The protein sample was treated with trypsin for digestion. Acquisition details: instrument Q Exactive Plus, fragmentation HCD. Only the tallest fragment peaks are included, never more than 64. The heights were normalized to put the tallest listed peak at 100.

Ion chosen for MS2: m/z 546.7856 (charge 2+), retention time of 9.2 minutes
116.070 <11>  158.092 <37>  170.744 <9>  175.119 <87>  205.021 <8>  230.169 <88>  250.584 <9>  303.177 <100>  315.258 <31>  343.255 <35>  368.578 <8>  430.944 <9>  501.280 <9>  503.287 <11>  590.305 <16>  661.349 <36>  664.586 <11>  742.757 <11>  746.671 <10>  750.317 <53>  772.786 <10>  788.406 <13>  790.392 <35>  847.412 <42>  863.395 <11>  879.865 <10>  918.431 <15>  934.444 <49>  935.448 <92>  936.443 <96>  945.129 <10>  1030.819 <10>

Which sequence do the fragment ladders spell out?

The precursor m/z of 546.7856 at charge 2+ translates to a neutral mass of 1091.557 Da.

The y series is read from the C-terminus and starts from water plus a proton (19.018):
y1 175.119: +156.101 = R
y(n) 303.177: +128.058 = a gap consistent with Q, or A + G
y(n) 750.317: +447.140 = a stretch of undetermined residues
Delta mass, final y ion to intact peptide (MH+): 342.25 = L/I with the terminal +229.16

From a start of one proton (1.007), the b ions read from the N-terminal end:
b1 343.255: +342.248 = L/I with the terminal +229.16
b2 503.287: +160.032 = C(+57.02)
b3 590.305: +87.018 = S
b4 661.349: +71.044 = A
b5 790.392: +129.043 = E
b6 847.412: +57.020 = G
Interval from the last b ion to the full peptide (MH+ less H2O): 227.14 = a gap consistent with A + R, or L/I + N, or Q + V

Across the two ladders, b 847.412 to the complement of y 175.119: 71.04 = A

Calculated mass 1091.560 Da; matched peptide [TMT6plex]-IC[Carbamidomethyl]SAEGAR. The masses do not tell L from I, so that choice is not read from the ladders.

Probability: 99%
Ion assignments: 175.119 (y1); 303.177 (y3); 750.317 (y7); 343.255 (b1); 503.287 (b2); 590.305 (b3); 661.349 (b4); 790.392 (b5); 847.412 (b6); 158.092 (y1-NH3); 315.258 (a1); 230.169 (intact tag)